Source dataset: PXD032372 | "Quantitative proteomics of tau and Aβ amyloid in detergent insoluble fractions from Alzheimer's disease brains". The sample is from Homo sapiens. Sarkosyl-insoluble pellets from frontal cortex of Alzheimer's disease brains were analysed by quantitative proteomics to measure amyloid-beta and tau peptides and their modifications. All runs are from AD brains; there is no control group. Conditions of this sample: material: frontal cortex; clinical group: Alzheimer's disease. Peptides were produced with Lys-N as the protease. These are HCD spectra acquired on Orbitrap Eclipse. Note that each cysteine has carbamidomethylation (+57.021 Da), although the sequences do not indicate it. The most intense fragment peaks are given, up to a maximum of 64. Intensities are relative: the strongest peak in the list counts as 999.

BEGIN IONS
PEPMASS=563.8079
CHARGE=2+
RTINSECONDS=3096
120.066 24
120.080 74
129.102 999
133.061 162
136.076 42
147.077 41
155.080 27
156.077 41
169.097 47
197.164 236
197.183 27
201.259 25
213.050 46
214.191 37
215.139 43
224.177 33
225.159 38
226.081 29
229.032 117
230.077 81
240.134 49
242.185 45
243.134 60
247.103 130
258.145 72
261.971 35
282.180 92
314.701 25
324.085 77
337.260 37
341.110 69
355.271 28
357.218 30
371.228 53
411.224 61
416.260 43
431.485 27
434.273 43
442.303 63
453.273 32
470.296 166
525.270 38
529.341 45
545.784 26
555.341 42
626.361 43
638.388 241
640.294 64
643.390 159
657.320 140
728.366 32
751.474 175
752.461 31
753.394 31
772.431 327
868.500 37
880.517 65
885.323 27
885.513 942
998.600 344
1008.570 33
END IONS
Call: KEVLPALENN
Certainty: very strong, 99%
Mods: none
Precursor error: -1.5 ppm
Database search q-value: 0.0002
Observed mass: 1125.601 Da
Order taken from the database: K1-E2, V3-L4, P5-A6
Fragment assignments: 133.061 = y1, 230.077 = y2-NH3, 240.134 = b2-H2O, 247.103 = y2, 258.145 = b2, 282.180 = LPA internal, 411.224 = PALE internal, 442.303 = a4, 453.273 = b4-NH3, 470.296 = b4, 525.270 = PALEN internal, 638.388 = b6, 640.294 = y6-NH3, 657.320 = y6, 751.474 = b7, 880.517 = b8
Looks chimeric with: KILENLRLQ/2 at m/z 563.85, with 147.077 = y1, 242.185 = b2, 355.271 = b3, 416.260 = y3, 643.390 = y5, 772.431 = y6, 885.513 = y7, 998.600 = y8